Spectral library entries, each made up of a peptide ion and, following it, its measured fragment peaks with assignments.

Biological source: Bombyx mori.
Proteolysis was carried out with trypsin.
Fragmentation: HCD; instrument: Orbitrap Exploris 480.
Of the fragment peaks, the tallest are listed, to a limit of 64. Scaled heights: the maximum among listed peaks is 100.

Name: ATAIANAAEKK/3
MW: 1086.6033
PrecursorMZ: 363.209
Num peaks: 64
120.081 22
127.087 15
129.102 51 y1-H2O
130.087 13 y1-NH3
132.102 11
136.076 37
145.097 53 a2
147.113 20 y1
155.082 19 b2-H2O
157.134 68
158.093 8
162.939 9
173.092 32 b2
175.119 23
178.916 6
185.129 26
186.088 9
203.965 11
204.949 100
214.970 11
218.965 32
222.960 9
226.120 11 b3-H2O
230.965 14
231.973 8
235.119 6
235.937 7
240.135 11
245.934 8
252.146 83
257.121 6
260.949 7
266.144 29
269.161 7
269.980 6
270.984 26
274.992 27
275.149 9
275.208 17 y2
277.960 17
284.145 49
297.167 6
298.142 17
303.967 18
305.957 6
307.145 8
317.194 7
318.179 9
320.976 22
331.691 85
366.210 14 y7(2+)
404.254 6 y3
422.747 7 y8(2+)
440.236 8
475.287 12 y4
522.315 8
531.281 22
546.326 13 y5
587.295 16
595.278 13
660.368 23 y6
714.383 8 y7-NH3
731.406 55 y7
844.489 7 y8
Probability correct: 0.99

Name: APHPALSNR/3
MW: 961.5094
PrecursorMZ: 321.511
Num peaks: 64
110.071 39 immonium H
112.087 8 immonium R-NH3
120.081 17
128.107 9
129.102 15
130.086 11
136.076 13
141.102 7 a2
142.086 16
147.113 16
157.134 6
158.093 11 y1-NH3
159.113 18
162.103 7
166.062 45
169.098 8 b2
175.119 60 y1
190.098 12
199.181 16
202.083 9
207.125 23
223.629 8
224.132 9
227.176 8
231.973 10
235.119 84
251.653 11
265.159 12
266.149 12
276.678 7
285.157 11
285.685 7
288.147 12 b3-H2O
289.160 7 y2
299.191 6
299.683 16
304.947 8
305.162 17
306.157 15 b3
308.197 15
329.690 8
355.161 6
376.195 35 y3
389.215 10
398.219 8
403.216 6 b4
404.213 7
417.260 19
419.191 8
459.275 8
467.263 8
474.250 6 b5
489.278 8 y4
490.282 11
502.296 8
512.284 12
513.279 7
530.290 52
560.319 6 y5
561.321 8
640.355 9
641.349 7
657.367 54 y6
658.372 100
Probability correct: 0.99

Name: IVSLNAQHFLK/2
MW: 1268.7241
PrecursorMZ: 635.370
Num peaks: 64
136.076 18
143.118 9
147.077 4
147.113 24 y1
151.050 3
169.134 6
171.113 4
173.129 23 internal SL-CO
175.120 12
183.113 3 internal SL-H2O
185.165 100 a2
187.108 5 internal VS
197.129 5
201.124 11 internal SL
213.160 40 b2
215.139 30
218.151 4
227.177 4
237.136 3
240.098 8
260.197 7 y2
282.182 15 b3-H2O
285.135 6 internal HF
300.194 14 b3
315.168 4 internal SLN
365.221 4
407.267 7 y3
429.238 5 y7(2+)
451.204 4 internal NAQH
485.779 5 y8(2+)
529.295 11 y9(2+)
544.326 19 y4
572.320 3
578.829 5 y10(2+)
598.269 6
617.334 11
623.328 5
625.295 8
651.322 12
655.366 4
672.386 7 y5
711.362 7
740.323 13
743.424 15 y6
770.395 4
772.450 4
798.393 18
840.439 5 y7-NH3
853.409 4
855.429 3
857.466 34 y7
884.492 9
910.429 8
911.465 16
929.502 3
954.507 5
970.551 13 y8
1010.552 4 b9
1011.478 12
1017.566 6
1039.568 4 y9-H2O
1040.559 7 y9-NH3
1057.583 76 y9
1156.651 9 y10
Probability correct: 0.99

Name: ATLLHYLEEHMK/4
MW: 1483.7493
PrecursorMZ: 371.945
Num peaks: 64
166.061 26
169.134 16
173.093 14 b2
175.120 8
178.134 8
187.145 100
187.166 6
193.109 6
197.129 47
199.181 16
215.140 70
221.104 6
223.156 18
225.099 5
225.124 23
227.177 5
228.289 6
234.124 24
243.135 29
249.097 10
249.161 11
251.151 70
251.181 5
260.145 5 y2-H2O
263.627 7 y4-H2O(2+)
267.109 8
269.108 12
273.136 19
277.155 5
278.154 26 y2
286.646 11
301.131 27
306.698 5
346.225 5
356.836 5
362.841 27 y8(3+)
364.235 16 internal LLH
378.141 8 internal EEH-H2O
391.186 6
395.206 8
396.152 13 internal EEH
400.535 6 y9(3+)
405.182 20
414.216 25 internal LHY
415.214 30 y3
461.724 6
476.266 9
489.279 11
499.308 6
526.248 6 y4-H2O
534.758 8 y8-H2O(2+)
535.250 7
543.756 55 y8(2+)
600.300 11 y9(2+)
644.305 9
655.291 8 y5-H2O
672.301 24
673.300 39 y5
785.386 5
786.386 39 y6
803.336 9
809.361 5
931.433 5 y7-H2O
949.448 60 y7
Probability correct: 0.99

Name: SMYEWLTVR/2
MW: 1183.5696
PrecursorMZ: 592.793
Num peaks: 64
126.092 3
128.108 3
129.102 8
130.066 3
130.086 3
136.076 90 immonium Y
141.103 4
143.067 3
143.082 94
147.114 5
158.093 3 y1-NH3
159.092 18 immonium W
169.134 3
171.077 4
171.113 3
173.129 3 internal TV-CO
175.120 25 y1
183.150 3
191.085 76 a2
196.145 3
197.129 6
201.124 13 internal TV
207.113 3
214.156 4
219.080 35 b2
228.301 3
257.161 4 y2-NH3
265.119 20 internal YE-CO
267.117 5 internal MY-CO
272.176 3 internal WL-CO
274.187 6 y2
293.114 18 internal YE
295.112 4 internal MY
300.172 3 internal WL
316.132 4 internal EW
322.189 3
329.190 4 y5-NH3(2+)
337.122 3
358.211 5 y3-NH3
361.216 3
375.235 23 y3
382.145 8 b3
471.296 3 y4-NH3
479.191 7 internal YEW
488.321 31 y4
511.190 3 b4
522.307 3
555.291 4
646.370 5
647.358 9
657.374 3 y5-NH3
674.400 87 y5
785.432 8 y6-H2O
793.438 5
794.431 4
803.443 67 y6
813.423 4
859.473 4
928.437 3
948.492 4 y7-H2O
949.479 4 y7-NH3
956.492 4
966.506 100 y7
1025.508 7
Probability correct: 0.99

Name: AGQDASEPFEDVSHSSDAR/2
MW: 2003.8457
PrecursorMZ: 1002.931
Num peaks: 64
168.066 13
169.097 5
171.077 3
175.120 2 y1
177.541 4
177.652 2
186.076 58
204.087 63
242.114 4
246.157 14 y2
257.125 2 b3
268.166 5
301.115 2 internal GQD
367.235 4
372.152 4 b4
398.169 2
443.191 3 b5
502.253 11
509.273 3
527.287 3
535.250 4 y5
608.342 2
610.360 3
641.252 3 b7-H2O
659.264 2 b7
669.354 3
669.854 7
672.308 4 y6
673.803 6 y12(2+)
728.348 26
759.340 8 y7
799.386 11
817.361 2 y15(2+)
840.454 2
851.464 3
852.468 3
858.410 6 y8
869.477 3
870.432 7
971.471 12
972.473 13
973.451 8
985.472 3
993.923 3 precursor-H2O(2+)
1070.540 9
1071.543 11
1096.575 2
1101.452 2
1102.472 5 y10
1169.604 3
1170.611 4
1249.547 3 y11
1328.591 2 y12-H2O
1337.700 5
1338.702 11
1346.601 45 y12
1409.737 3
1475.640 5 y13
1562.673 9 y14
1579.799 3
1596.828 24
1597.819 100
1633.710 2 y15
1800.902 14
Probability correct: 0.99